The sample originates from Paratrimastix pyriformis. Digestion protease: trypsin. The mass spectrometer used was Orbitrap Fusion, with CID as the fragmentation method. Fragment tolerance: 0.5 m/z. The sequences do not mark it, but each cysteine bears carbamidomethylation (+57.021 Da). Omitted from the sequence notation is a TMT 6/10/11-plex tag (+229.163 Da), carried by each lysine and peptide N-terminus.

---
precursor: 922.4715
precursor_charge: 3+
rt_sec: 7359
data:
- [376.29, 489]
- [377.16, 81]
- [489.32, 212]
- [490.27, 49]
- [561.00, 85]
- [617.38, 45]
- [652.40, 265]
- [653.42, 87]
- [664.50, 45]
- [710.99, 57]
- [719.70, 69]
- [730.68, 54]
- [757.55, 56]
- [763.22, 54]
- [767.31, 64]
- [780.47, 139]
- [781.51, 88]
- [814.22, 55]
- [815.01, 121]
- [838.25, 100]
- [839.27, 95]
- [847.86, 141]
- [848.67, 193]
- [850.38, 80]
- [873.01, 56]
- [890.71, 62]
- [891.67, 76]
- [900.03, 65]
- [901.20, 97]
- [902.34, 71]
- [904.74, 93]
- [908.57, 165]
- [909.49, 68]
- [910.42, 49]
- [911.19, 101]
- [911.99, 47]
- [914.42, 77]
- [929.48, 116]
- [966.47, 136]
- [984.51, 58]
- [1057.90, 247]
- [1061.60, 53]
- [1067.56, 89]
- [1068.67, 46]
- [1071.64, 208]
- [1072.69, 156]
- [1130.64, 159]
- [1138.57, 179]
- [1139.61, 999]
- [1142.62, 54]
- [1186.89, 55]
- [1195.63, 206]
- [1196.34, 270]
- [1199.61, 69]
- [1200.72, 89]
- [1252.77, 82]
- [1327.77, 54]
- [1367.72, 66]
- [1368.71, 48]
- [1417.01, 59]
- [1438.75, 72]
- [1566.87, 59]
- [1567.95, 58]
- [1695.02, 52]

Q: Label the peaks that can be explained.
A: [(376.29, "y1 +K"), (489.32, "y2 +L"), (652.40, "y3 +Y"), (780.47, "y4 +Q"), (908.57, "y5 +Q"), (1071.64, "y6 +Y"), (1199.61, "y7 +Q"), (1327.77, "y8 +Q"), (664.50, "y8(2+)"), (757.55, "y10(2+) +DA"), (850.38, "y13(2+) +AGG"), (767.31, "b4"), (966.47, "b6 +AQ"), (1067.56, "b7 +T"), (1138.57, "b8 +A"), (1367.72, "b11 +GGD"), (1438.75, "b12 +A"), (1566.87, "b13 +Q"), (847.86, "b14(2+) +Q"), (929.48, "b15(2+) +Y"), (1057.90, "b17(2+) +QQ"), (710.99, "b12-18(2+)"), (984.51, "b16-18(2+)"), (1195.63, "b9 or b19(2+)"), (490.27, "y2 13C"), (781.51, "y4 13C"), (909.49, "y5 13C"), (1068.67, "b7 13C"), (1072.69, "y6 13C"), (1368.71, "b11 13C"), (1567.95, "b13 13C")]

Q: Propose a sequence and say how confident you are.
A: FFENAQTAGGDAQQYQQYLK
Chance of being right: 99%

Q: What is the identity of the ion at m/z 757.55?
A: The m/z 757.55 peak is y10(2+), meaning the last 10 residues (DAQQYQQYLK), charge 2+.

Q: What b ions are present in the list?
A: b4, b6, b7, b8, b11, b12, b13, b14, b15 and b17.

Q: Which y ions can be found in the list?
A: y1, y2, y3, y4, y5, y6, y7, y8, y10 and y13.